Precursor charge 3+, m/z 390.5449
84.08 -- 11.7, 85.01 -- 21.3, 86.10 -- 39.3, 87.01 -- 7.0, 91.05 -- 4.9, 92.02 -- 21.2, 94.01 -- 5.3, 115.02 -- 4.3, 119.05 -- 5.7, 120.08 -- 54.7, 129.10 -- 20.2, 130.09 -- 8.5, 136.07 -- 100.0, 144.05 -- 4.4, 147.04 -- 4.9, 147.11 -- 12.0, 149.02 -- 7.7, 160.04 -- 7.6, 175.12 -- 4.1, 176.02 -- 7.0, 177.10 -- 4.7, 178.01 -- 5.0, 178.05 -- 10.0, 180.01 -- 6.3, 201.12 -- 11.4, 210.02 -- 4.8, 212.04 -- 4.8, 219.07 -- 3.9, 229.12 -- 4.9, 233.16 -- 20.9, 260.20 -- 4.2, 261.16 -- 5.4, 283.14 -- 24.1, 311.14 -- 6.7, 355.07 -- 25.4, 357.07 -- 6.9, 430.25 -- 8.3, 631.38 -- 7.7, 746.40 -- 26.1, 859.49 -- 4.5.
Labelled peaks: y1 (147.11), y2 (260.20), y5 (631.38), y6 (746.40), y7 (859.49), y7++ (430.25), b2 (311.14), y1-H2O (129.10), y1-NH3 (130.09), a2 (283.14), internal LD-CO (201.12), internal LD (229.12), internal FL-CO (233.16), internal FL (261.16), imm. K-NH3 (84.08), imm. L/I (86.10), imm. F (120.08), imm. Y (136.07)
Leading candidate: YFLDDQKLK
Est. probability: 99%
Next best: none
Calculated mass: 1168.6128 Da
Error: +0.0 ppm
Cleavages seen: 5 of 8
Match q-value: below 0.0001
Precursor neutral mass: 1168.613 Da
Residues whose order the peaks leave open: Y1-F2, D5-K7

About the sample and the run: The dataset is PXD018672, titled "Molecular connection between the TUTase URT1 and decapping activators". Organism of origin: Arabidopsis thaliana. The protease here was trypsin.